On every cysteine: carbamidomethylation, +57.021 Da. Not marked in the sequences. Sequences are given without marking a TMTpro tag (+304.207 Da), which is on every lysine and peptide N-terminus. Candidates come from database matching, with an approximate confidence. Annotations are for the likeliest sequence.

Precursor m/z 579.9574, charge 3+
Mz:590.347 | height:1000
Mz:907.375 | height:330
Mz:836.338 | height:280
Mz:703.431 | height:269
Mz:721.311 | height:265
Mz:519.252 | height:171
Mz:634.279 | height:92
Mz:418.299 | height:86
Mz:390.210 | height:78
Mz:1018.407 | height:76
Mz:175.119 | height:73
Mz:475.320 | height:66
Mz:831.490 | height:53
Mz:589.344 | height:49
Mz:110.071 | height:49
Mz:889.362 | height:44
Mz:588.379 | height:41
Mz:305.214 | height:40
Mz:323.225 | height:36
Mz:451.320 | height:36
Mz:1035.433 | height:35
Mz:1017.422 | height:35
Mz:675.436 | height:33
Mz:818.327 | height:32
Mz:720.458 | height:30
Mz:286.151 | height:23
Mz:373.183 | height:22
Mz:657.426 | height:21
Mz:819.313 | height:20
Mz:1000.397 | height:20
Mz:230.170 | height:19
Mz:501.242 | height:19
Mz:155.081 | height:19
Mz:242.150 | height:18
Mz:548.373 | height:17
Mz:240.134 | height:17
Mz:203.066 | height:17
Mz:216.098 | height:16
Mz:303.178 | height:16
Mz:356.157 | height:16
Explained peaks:
y1 175.119
y2 303.178
y3 390.210
y4 519.252
y5 634.279
y6 721.311
y7 836.338
y8 907.375
y9 1035.433
b1 418.299
b2 475.320
b3 590.347
b4 703.431
b5 831.490
y2-NH3 286.151
y3-NH3 373.183
y4-H2O 501.242
y7-H2O 818.327
y7-NH3 819.313
y8-H2O 889.362
y9-H2O 1017.422
y9-NH3 1018.407
a4 675.436
DS internal 203.066
SQ internal 216.098
LQ internal 242.150
cleaved tag 305.214
Rank 1: LGDLQADSDESQR
Match confidence: near certain
Mods: only the fixed ones | Calculated monoisotopic mass: 1736.8502 Da | Precursor error: +0.1 ppm | Intensity explained: 90% | Bond coverage: 12 of 12 | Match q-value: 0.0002 | Protein's organism: Rattus norvegicus

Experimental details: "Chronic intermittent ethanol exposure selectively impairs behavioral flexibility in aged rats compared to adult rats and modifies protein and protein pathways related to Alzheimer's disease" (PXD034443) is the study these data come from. This one is from Rattus norvegicus. Sample details: material: hippocampus; time: young adult (8 weeks old at start); tmt mix: ethanol gavage and water gavage rats; fraction: 13. The protease here was trypsin. Acquisition instrument: Q Exactive HF.